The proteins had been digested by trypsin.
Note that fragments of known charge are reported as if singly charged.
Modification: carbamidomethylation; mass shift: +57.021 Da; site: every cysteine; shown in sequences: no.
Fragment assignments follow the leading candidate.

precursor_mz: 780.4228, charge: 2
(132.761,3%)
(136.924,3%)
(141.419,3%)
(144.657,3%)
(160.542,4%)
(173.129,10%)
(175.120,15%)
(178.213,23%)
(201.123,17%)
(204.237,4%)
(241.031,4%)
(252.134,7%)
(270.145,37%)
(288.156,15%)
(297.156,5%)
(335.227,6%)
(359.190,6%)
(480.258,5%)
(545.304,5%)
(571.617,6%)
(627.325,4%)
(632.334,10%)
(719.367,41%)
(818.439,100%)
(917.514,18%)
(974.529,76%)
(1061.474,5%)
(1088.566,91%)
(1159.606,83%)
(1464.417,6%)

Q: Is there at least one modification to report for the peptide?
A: None.

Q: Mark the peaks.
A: y7 at 818.439, y10 at 1088.566, y11 at 1159.606, y9 at 974.529, y6 at 719.367, b3-H2O at 270.145, y8 at 917.514, b2 at 201.123, y1 at 175.120, b3 at 288.156, y5 at 632.334, a2 at 173.129, SSLA internal at 359.190, y4 at 545.304

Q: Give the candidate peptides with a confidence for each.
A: LSSLANGVVSSIQER
Est. probability: 99%

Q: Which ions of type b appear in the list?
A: b2 and b3.

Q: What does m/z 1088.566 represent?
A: The peak at m/z 1088.566 comes from y10, that is, the last 10 residues (NGVVSSIQER), charge 1+.

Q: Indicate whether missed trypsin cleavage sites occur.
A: Count: 0.

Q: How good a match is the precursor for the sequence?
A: We calculate m/z 780.4230, so the error is -0.3 ppm.